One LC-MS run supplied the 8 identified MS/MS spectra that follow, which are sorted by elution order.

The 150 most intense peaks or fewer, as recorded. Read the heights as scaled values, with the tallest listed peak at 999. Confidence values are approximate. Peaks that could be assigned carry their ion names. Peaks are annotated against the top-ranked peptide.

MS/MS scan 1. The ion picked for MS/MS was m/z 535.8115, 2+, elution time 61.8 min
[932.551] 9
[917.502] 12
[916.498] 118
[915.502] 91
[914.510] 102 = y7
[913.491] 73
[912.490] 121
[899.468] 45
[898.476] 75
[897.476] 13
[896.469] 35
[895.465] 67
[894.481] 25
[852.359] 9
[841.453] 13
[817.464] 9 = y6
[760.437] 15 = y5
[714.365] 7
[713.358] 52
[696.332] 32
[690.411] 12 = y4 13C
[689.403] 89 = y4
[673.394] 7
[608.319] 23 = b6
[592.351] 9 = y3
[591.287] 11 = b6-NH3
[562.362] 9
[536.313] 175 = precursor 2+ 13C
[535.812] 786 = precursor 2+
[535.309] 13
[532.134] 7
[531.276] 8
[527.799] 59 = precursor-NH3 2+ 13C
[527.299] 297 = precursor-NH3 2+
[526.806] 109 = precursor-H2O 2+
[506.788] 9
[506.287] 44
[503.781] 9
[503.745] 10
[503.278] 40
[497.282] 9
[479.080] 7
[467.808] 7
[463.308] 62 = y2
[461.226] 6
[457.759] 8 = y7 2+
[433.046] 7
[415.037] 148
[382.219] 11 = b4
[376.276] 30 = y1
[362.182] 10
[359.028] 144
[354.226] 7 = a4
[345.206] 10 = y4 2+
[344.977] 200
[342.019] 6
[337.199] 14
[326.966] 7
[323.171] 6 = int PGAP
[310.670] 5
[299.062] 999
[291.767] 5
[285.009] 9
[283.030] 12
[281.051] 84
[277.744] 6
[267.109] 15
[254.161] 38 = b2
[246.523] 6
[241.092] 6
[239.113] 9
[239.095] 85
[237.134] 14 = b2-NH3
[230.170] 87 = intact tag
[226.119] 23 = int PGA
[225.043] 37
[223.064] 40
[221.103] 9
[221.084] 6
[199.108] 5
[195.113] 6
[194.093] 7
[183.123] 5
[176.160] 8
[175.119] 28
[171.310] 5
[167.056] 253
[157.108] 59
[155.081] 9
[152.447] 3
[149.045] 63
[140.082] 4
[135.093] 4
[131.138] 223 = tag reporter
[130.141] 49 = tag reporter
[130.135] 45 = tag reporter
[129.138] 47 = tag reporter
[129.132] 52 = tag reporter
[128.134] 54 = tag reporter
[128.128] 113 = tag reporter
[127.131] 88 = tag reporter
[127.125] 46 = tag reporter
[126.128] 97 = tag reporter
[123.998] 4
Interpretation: RPGAPESK(tmt) (very likely, 85%) or another sequence or form (long shot, 15%)
PTMs: a TMT 6/10/11-plex tag on K8
Molecular formula: C43[13C]4H80N13[15N]O14
Precursor error: +0.1 ppm
Cleavages seen: 7 of 7
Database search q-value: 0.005

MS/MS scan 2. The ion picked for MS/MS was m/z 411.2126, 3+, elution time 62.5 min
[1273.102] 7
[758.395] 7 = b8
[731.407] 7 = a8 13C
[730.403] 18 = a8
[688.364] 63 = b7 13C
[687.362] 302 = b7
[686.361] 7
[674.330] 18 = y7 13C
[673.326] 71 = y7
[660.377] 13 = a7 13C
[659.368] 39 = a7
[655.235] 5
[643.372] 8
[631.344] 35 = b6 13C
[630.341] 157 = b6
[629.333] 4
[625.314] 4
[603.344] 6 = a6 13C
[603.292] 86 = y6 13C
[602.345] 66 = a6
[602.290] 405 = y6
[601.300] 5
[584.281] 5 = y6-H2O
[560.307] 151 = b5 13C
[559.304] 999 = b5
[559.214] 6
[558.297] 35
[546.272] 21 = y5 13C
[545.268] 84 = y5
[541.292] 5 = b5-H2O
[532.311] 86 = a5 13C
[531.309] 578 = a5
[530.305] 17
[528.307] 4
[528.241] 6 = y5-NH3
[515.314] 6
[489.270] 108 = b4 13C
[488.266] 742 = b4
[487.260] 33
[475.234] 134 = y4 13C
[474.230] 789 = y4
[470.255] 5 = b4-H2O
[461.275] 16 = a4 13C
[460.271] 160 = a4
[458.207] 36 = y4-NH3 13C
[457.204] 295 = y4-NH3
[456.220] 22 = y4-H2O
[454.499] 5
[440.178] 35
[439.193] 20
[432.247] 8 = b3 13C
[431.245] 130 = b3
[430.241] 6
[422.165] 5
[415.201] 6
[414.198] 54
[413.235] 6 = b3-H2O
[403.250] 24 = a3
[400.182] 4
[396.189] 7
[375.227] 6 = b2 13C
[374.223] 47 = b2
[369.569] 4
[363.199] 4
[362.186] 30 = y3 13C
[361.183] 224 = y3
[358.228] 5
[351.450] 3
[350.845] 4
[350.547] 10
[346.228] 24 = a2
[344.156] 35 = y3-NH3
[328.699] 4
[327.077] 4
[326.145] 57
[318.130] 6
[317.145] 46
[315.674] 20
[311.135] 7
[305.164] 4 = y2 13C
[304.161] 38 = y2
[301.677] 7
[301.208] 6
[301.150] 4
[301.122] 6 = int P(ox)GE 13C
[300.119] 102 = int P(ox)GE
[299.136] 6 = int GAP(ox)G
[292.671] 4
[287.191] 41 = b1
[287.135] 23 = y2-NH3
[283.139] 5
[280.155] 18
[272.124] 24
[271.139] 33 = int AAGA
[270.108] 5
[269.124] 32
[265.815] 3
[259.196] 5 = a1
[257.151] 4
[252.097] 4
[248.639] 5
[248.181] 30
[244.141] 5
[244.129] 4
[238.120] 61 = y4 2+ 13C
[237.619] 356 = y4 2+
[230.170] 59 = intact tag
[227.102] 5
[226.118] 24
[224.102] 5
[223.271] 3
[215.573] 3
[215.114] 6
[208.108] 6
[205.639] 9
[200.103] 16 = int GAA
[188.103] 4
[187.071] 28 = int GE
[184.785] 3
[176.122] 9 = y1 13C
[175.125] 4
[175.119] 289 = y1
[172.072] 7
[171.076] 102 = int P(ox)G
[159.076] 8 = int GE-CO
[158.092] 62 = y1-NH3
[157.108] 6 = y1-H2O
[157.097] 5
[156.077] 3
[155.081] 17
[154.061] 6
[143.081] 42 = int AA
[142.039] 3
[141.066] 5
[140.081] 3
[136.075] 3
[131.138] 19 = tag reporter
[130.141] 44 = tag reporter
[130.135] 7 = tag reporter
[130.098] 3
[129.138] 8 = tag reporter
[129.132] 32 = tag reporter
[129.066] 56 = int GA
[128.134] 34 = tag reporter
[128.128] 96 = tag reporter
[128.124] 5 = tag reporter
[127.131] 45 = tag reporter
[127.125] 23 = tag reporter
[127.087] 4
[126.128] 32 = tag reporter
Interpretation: (tmt)-GSGGAAGAP(ox)GER (very likely, 90%)
PTMs: a TMT 6/10/11-plex tag on the N-terminus and oxidation on P9
Molecular formula: C46[13C]4H83N16[15N]O19
Precursor error: +0.3 ppm
Cleavages seen: 11 of 11
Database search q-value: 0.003

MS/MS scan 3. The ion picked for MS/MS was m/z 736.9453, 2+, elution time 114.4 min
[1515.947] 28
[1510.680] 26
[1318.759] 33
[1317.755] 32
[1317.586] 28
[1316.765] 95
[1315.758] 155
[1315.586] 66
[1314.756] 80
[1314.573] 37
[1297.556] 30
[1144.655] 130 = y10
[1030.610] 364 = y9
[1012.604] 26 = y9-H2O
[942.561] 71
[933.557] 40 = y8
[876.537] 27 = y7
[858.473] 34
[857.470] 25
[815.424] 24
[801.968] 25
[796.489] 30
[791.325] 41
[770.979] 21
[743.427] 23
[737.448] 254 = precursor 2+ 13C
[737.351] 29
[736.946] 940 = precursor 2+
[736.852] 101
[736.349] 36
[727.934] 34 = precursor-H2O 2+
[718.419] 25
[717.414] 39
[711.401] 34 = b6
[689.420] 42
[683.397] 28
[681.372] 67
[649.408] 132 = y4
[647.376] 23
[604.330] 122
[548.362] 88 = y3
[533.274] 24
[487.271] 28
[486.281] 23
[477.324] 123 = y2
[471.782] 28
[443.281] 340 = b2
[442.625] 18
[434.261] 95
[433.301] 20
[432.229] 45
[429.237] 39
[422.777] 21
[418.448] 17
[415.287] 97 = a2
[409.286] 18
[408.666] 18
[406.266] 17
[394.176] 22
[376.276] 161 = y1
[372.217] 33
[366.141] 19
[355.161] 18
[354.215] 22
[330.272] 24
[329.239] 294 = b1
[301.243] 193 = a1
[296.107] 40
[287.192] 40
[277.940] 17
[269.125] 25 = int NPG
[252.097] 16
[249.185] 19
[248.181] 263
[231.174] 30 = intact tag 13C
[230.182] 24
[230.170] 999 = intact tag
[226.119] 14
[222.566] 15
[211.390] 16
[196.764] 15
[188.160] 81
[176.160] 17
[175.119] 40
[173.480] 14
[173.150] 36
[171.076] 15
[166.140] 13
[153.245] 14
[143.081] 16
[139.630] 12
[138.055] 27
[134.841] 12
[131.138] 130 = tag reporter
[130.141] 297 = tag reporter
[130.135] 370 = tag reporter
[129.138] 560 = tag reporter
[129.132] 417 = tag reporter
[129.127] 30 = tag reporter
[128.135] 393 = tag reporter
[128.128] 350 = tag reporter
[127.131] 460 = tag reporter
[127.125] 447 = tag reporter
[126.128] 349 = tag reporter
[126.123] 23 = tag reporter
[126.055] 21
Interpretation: (tmt)-VNPGGGITATK(tmt) (near certain, 99%)
PTMs: a TMT 6/10/11-plex tag on the N-terminus and a TMT 6/10/11-plex tag on K11
Molecular formula: C59[13C]8H115N15[15N]2O19
Precursor error: -0.3 ppm
Cleavages seen: 9 of 10
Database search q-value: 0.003

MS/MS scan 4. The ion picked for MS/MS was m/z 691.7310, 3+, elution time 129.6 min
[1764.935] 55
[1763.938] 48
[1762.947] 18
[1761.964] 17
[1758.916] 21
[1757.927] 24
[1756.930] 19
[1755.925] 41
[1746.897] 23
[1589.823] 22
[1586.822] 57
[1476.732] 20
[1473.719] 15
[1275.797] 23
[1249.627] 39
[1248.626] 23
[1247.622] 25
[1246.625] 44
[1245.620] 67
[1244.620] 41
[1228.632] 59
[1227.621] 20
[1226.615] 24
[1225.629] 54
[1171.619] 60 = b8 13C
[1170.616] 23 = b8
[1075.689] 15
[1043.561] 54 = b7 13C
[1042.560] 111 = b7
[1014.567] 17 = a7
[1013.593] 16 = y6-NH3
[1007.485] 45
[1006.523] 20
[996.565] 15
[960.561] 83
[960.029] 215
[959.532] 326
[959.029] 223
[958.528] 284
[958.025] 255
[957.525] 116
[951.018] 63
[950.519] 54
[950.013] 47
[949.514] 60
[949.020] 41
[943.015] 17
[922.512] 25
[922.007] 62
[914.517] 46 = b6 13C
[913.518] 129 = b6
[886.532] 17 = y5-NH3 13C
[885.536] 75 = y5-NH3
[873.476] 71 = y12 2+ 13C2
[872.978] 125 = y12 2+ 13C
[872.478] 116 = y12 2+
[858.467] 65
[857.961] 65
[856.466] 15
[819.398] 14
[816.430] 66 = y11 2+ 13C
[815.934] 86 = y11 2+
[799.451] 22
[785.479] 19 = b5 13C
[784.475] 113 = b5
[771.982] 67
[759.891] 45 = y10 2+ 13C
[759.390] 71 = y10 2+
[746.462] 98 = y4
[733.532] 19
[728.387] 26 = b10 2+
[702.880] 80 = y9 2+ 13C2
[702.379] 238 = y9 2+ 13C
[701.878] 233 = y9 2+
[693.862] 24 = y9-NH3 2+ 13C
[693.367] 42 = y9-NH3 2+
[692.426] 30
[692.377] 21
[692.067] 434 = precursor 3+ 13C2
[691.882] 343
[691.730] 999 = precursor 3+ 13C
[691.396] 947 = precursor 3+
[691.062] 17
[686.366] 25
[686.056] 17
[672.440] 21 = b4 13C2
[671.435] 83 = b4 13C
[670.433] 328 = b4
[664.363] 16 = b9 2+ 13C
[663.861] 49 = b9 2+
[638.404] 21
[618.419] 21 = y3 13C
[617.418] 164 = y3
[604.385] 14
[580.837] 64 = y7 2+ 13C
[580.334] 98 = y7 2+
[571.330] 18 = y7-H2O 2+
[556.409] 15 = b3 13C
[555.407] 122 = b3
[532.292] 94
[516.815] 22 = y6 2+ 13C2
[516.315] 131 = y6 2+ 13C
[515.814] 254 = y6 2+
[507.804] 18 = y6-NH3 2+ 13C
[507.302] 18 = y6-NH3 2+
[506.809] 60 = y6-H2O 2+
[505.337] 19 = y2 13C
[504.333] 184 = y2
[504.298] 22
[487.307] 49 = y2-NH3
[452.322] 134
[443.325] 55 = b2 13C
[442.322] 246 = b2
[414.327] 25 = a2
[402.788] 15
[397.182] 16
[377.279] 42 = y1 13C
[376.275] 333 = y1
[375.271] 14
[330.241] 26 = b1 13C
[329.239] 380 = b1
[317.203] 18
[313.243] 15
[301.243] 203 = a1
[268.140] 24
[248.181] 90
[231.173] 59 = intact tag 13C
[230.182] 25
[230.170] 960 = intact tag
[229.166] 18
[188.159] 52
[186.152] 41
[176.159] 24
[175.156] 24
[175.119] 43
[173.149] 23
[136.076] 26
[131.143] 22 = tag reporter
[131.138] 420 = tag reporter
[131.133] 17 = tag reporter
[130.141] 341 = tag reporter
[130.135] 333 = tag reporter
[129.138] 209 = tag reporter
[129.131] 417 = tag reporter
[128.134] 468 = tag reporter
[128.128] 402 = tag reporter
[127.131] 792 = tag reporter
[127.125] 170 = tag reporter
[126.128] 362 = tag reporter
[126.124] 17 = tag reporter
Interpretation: (tmt)-VILDNEEQRELQK(tmt) selected as M+1 (near certain, 99%)
PTMs: a TMT 6/10/11-plex tag on the N-terminus and a TMT 6/10/11-plex tag on K13
Molecular formula: C84[13C]8H156N22[15N]2O29
Cleavages seen: 12 of 12
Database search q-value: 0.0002

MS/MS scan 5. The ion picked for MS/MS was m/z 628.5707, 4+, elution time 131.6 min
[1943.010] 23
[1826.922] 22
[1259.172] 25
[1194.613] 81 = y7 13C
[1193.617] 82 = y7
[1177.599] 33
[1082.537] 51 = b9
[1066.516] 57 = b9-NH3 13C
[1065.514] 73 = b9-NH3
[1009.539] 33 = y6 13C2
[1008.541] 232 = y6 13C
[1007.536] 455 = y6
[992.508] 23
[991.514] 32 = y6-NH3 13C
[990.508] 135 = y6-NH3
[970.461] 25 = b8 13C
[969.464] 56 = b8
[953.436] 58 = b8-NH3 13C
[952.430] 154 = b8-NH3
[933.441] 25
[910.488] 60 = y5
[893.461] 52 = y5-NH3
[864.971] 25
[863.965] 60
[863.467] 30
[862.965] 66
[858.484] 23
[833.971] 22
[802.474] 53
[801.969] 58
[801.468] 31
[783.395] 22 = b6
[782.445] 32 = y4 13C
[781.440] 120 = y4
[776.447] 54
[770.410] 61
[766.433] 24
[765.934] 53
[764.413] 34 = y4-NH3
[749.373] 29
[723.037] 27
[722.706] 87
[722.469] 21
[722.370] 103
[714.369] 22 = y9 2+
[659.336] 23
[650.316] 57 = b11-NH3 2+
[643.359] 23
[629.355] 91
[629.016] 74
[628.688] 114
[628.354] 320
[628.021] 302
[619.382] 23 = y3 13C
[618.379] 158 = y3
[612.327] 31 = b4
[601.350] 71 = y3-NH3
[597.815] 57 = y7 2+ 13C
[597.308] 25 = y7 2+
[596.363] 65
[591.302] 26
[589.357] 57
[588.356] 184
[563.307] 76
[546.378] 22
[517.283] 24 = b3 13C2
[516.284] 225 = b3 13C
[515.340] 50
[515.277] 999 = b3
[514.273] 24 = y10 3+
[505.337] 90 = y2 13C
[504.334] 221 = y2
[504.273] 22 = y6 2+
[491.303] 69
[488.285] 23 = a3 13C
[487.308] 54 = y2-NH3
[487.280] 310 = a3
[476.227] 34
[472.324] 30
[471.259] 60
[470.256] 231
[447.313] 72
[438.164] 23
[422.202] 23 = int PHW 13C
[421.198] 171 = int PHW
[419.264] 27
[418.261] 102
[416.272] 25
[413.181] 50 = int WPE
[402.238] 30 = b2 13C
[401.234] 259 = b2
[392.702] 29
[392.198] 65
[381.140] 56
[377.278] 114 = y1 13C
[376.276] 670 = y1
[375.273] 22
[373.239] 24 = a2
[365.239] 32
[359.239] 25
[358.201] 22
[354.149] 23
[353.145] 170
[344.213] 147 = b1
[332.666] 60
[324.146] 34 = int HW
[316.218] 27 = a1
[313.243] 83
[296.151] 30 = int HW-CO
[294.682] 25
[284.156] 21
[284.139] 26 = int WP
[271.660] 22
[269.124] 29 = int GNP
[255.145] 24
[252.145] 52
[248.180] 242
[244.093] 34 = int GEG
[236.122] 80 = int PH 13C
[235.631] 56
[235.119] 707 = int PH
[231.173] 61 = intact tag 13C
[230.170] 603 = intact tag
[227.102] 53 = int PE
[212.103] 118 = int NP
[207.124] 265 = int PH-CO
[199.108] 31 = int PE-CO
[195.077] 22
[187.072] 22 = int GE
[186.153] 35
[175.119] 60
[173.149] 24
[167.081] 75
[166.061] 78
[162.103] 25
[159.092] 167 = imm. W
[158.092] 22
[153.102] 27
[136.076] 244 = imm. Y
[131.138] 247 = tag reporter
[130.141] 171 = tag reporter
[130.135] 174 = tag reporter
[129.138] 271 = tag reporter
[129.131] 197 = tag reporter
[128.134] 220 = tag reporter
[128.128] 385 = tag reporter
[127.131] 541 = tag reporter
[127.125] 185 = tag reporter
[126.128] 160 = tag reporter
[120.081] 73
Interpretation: (tmt)-NGNPNGEGLPHWPEYNQK(tmt) selected as M+2 (near certain, 99%)
PTMs: a TMT 6/10/11-plex tag on the N-terminus and a TMT 6/10/11-plex tag on K18
Molecular formula: C106[13C]8H167N29[15N]2O33
Cleavages seen: 14 of 17
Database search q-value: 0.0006

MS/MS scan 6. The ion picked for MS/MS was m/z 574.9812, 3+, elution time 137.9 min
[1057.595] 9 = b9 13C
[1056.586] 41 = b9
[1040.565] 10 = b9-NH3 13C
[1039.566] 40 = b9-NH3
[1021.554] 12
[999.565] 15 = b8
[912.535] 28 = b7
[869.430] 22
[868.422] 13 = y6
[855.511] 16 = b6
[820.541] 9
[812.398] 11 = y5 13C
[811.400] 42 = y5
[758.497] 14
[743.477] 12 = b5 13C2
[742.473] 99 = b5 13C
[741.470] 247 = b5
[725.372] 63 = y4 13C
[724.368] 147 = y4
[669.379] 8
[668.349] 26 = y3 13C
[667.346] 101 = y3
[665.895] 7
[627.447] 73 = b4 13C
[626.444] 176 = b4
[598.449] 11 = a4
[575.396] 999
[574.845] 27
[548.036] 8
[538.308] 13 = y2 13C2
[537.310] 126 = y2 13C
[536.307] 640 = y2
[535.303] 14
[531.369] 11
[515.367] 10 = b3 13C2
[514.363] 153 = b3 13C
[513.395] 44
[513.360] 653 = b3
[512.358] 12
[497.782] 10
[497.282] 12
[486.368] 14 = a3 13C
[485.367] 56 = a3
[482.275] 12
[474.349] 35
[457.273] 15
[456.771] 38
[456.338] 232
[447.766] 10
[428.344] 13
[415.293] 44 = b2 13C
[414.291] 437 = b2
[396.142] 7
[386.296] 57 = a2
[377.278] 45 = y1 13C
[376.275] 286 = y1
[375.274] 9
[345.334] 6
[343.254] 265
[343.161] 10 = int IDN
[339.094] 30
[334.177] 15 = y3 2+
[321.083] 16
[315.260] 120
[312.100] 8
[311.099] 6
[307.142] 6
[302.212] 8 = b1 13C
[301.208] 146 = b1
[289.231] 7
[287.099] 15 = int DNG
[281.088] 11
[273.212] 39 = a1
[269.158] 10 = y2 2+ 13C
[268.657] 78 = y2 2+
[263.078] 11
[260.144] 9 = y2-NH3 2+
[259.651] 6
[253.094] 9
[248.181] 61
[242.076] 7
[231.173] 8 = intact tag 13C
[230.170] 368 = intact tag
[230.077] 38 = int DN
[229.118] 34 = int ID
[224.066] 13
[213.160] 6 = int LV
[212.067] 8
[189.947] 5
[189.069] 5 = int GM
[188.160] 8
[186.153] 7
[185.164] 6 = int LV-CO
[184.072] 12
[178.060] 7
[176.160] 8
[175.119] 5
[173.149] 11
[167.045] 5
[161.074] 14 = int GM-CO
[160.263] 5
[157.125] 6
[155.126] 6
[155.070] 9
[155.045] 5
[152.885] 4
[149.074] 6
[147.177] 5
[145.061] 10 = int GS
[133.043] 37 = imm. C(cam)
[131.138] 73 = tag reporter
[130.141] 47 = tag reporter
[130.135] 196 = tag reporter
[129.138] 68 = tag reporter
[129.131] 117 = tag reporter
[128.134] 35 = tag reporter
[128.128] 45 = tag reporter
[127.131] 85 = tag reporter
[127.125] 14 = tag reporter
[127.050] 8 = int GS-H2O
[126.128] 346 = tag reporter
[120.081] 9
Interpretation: (tmt)-ALVIDNGSGMC(cam)K(tmt) (near certain, 99%)
PTMs: a TMT 6/10/11-plex tag on the N-terminus, carbamidomethylation on C11 and a TMT 6/10/11-plex tag on K12
Molecular formula: C67[13C]8H129N17[15N]2O22S2
Precursor error: +0.4 ppm
Cleavages seen: 11 of 11
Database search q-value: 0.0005
Specificity: one end was not made by the enzyme

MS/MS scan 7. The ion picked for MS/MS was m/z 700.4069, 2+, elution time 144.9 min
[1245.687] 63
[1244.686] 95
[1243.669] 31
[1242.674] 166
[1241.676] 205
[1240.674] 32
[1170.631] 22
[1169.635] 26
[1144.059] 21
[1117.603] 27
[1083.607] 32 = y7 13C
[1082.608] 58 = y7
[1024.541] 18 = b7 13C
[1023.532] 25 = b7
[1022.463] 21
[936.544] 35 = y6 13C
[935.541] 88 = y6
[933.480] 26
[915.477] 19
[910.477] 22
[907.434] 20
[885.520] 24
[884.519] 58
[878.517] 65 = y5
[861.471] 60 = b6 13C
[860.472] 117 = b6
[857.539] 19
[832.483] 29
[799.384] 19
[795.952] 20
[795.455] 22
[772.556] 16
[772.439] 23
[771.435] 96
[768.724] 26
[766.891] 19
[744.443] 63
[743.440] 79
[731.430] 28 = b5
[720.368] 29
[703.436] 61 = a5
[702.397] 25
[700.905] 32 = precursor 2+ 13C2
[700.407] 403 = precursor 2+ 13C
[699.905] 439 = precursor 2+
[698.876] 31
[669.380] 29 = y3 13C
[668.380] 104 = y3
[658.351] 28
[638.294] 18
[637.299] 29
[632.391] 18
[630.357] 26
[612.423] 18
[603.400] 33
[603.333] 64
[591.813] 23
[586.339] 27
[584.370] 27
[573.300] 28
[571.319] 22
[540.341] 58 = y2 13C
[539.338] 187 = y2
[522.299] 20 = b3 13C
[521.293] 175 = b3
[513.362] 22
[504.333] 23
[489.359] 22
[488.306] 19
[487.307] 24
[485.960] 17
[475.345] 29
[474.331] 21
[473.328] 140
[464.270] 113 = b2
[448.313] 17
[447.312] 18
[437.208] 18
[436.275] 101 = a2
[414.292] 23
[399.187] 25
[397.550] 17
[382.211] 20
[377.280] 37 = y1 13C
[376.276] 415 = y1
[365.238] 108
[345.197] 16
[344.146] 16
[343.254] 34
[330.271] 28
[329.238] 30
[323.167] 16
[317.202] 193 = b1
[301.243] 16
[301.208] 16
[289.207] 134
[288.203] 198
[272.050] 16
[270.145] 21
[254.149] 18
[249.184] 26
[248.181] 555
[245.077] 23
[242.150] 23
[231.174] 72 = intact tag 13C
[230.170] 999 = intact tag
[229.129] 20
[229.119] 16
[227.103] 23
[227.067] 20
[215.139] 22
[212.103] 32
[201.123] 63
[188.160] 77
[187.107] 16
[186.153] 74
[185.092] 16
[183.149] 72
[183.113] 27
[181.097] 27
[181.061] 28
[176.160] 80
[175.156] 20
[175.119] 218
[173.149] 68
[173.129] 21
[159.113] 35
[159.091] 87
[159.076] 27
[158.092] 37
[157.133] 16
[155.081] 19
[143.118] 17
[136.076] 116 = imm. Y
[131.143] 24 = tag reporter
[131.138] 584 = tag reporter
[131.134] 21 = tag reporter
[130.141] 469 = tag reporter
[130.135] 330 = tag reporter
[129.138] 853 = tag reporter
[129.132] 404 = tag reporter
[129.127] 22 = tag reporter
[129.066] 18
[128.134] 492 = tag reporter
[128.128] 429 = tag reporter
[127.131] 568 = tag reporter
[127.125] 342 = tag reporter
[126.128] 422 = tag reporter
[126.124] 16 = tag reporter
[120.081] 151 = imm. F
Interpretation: (tmt)-SFGPIEYK(tmt) selected as M+1 (near certain, 98%)
PTMs: a TMT 6/10/11-plex tag on the N-terminus and a TMT 6/10/11-plex tag on K8
Molecular formula: C61[13C]8H105N11[15N]2O17
Cleavages seen: 6 of 7
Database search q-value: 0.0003

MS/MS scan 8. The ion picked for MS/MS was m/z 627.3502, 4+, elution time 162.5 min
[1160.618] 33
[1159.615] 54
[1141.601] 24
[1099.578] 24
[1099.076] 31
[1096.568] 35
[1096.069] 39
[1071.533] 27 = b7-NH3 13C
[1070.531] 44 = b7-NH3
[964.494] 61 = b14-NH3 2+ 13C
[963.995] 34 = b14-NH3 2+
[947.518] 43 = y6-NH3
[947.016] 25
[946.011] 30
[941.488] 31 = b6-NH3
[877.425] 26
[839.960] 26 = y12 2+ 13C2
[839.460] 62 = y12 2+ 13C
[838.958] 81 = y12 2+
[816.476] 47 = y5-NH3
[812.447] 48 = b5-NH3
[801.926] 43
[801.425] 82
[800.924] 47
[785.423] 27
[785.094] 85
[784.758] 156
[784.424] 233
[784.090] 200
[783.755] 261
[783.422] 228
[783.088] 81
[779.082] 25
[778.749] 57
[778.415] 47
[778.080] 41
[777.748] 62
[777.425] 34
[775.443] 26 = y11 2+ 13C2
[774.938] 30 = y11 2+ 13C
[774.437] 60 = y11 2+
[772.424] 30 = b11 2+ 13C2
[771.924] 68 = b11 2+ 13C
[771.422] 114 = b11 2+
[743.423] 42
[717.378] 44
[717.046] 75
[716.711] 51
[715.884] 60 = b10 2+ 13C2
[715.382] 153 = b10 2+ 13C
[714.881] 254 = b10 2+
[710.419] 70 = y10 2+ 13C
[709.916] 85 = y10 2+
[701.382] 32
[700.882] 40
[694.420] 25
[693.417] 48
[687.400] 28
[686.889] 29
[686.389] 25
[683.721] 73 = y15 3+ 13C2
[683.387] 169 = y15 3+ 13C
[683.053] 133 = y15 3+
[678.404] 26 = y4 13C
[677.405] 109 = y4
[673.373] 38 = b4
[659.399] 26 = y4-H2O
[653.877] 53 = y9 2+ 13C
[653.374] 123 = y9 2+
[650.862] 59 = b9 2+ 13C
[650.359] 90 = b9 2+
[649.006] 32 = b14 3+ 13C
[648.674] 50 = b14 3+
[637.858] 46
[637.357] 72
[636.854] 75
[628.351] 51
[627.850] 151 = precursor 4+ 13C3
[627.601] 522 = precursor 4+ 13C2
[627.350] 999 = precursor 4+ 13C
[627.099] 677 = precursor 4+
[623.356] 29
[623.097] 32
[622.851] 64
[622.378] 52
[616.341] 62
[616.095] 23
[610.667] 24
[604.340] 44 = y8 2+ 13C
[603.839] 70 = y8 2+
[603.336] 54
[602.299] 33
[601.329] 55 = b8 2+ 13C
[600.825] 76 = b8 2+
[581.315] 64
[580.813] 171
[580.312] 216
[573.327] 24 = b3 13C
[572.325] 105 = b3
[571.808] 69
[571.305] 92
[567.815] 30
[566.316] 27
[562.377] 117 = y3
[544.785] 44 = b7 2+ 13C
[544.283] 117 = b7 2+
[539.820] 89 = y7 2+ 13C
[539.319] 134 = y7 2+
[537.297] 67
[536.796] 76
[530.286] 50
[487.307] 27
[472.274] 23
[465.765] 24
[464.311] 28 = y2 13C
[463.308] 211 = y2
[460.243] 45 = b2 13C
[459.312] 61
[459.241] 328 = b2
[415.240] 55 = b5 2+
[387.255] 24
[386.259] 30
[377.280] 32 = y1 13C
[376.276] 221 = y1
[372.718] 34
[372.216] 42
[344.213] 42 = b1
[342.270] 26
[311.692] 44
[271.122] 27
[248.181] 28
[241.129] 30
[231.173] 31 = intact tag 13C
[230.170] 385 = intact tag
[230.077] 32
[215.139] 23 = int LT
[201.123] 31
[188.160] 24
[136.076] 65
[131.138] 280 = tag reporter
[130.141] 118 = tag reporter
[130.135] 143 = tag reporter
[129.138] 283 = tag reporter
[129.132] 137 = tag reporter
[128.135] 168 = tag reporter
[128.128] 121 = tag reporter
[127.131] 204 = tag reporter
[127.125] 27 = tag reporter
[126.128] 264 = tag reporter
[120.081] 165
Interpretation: (tmt)-NDLTREEIVELMRDVSK(tmt) selected as M+1 (near certain, 99%)
PTMs: a TMT 6/10/11-plex tag on the N-terminus and a TMT 6/10/11-plex tag on K17
Molecular formula: C101[13C]8H187N27[15N]2O35S
Cleavages seen: 15 of 16
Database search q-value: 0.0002

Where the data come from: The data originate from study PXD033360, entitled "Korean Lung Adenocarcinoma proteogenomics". The sample derives from Homo sapiens. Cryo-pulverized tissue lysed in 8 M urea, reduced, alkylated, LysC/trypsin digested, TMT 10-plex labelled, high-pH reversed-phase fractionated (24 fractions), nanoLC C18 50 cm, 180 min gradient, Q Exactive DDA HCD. Sample conditions: material: lung tissue; clinical group: never-smoker lung adenocarcinoma without EGFR or ALK alteration; extract: tryptic peptides, high-pH reversed-phase fraction, global proteome; fraction: 10. The digesting enzyme was trypsin. The peptide ions were fragmented by HCD; the mass spectrometer was Q Exactive.